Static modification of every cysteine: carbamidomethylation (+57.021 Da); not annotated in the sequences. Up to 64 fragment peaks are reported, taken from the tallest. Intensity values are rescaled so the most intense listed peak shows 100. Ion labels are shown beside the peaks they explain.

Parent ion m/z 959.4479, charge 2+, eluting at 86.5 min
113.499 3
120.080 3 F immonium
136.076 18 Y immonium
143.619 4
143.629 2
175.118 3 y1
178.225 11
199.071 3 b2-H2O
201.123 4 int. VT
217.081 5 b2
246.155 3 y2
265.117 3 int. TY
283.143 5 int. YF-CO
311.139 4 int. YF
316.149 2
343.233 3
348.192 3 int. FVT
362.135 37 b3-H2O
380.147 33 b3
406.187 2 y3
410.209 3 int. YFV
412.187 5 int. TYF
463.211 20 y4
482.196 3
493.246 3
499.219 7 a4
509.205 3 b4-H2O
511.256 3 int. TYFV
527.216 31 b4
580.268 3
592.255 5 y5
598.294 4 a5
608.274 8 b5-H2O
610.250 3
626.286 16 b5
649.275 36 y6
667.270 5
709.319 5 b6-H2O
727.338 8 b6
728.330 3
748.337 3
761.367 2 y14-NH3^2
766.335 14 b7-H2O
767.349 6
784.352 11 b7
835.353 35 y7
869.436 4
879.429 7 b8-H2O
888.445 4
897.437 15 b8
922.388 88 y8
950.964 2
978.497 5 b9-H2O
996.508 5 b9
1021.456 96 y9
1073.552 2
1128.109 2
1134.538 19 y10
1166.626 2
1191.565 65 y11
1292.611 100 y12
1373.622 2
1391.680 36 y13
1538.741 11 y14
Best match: DTYFVTGIVSWGEGCAR, 99%
Elemental formula: C85H124N22O27S
Calculated mass: 1916.8727 Da
Precursor mass error: +4.5 ppm
Share of listed intensity explained: 92%
Bond coverage: 15 of 16
Precursor neutral mass: 1916.881 Da
Stretches of unproven order: D1-T2

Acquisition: The enzyme used for digestion was trypsin. Recorded with HCD fragmentation (instrument: Orbitrap Fusion Lumos).